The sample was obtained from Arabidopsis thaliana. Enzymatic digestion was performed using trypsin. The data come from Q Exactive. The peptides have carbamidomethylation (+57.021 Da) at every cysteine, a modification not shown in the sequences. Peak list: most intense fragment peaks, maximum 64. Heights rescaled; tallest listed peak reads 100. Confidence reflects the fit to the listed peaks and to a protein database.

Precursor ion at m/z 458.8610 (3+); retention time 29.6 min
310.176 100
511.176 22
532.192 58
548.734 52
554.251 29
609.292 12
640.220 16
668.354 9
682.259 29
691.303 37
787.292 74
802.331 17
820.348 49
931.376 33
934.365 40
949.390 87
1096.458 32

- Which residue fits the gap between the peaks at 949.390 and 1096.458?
  The gap comes to 147.068. The residue that fits is phenylalanine (F), residue mass 147.068.

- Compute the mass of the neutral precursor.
  1373.561 Da = 3 × (m/z − 1.00728).

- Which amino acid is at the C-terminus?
  Lysine, i.e. K.

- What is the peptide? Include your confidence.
  MFFEEHEDYK (very strong)

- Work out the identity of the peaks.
  310.176 y2
511.176 internal EHED
548.734 y8^2+
554.251 y4
691.303 y5
802.331 y6-H2O
820.348 y6
931.376 y7-H2O
949.390 y7
1096.458 y8

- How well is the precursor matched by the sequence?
  The m/z calculates to 458.8605, so the error is +1.0 ppm.